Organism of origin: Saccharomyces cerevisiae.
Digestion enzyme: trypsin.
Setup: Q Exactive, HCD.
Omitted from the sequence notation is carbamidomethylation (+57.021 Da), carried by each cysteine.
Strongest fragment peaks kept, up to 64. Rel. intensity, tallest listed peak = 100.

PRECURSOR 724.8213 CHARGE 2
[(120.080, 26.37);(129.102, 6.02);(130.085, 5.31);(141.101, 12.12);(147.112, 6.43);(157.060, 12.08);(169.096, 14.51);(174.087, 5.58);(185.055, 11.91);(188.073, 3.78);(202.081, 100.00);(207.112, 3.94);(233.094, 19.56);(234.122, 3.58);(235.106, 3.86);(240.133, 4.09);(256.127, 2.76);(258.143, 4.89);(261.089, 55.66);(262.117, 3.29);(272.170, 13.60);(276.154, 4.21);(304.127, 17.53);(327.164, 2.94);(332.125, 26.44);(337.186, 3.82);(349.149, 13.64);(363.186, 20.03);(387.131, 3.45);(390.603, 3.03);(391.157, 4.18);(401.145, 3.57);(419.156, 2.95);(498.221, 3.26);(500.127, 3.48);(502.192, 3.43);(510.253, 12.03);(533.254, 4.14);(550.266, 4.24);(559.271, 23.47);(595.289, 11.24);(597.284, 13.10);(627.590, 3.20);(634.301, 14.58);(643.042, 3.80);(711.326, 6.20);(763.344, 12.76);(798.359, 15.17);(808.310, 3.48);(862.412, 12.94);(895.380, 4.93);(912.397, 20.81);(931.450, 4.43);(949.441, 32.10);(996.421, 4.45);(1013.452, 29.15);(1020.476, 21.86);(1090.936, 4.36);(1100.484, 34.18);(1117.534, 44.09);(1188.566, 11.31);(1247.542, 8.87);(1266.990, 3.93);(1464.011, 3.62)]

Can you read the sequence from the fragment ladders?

Precursor neutral mass is 1447.628 Da (m/z 724.8213, charge state 2+).

y ladder (C-terminus first), start = water + proton (19.018):
y1 147.112: +128.094 = K
y2 276.154: +129.042 = E
y3 363.186: +87.032 = S
y4 510.253: +147.067 = F
y5 597.284: +87.031 = S
y6 711.326: +114.042 = N
y7 798.359: +87.033 = S
y8 912.397: +114.038 = N
y9 1013.452: +101.055 = T
y10 1100.484: +87.032 = S
y11 1247.542: +147.058 = F
Step from the final y ion to the whole peptide (MH+): 201.09 = perhaps N + S (order unknown)

For the b series, read from the N-terminus and start from a proton (1.007):
b2 202.081: +201.074 = perhaps N + S (order unknown)
b3 349.149: +147.068 = F

Combined: [201.074]FSTNSNSFSEK. These steps give only the mass of each gap.

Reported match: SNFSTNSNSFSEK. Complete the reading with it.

- SN: calculated 201.075, observed 201.074
Total: 1447.622 Da calculated, 1447.628 Da from the precursor.

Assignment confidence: 99%
What each peak is: b2 (202.081), y10 (1100.484), y9 (1013.452), b3-NH3 (332.125), imm F (120.080), y8 (912.397), y3 (363.186), y7 (798.359), b3 (349.149), y5 (597.284), y4 (510.253), b2-NH3 (185.055), y11 (1247.542), y1 (147.112), y6 (711.326), y1-H2O (129.102), a2 (174.087), y1-NH3 (130.085), y8-NH3 (895.380), y2-H2O (258.143), y9-NH3 (996.421), y2 (276.154), internal-FS-CO (207.112), internal-FS (235.106), internal-NF-CO (234.122), internal-NF (262.117), y9-H2O++ (498.221), b4-NH3 (419.156)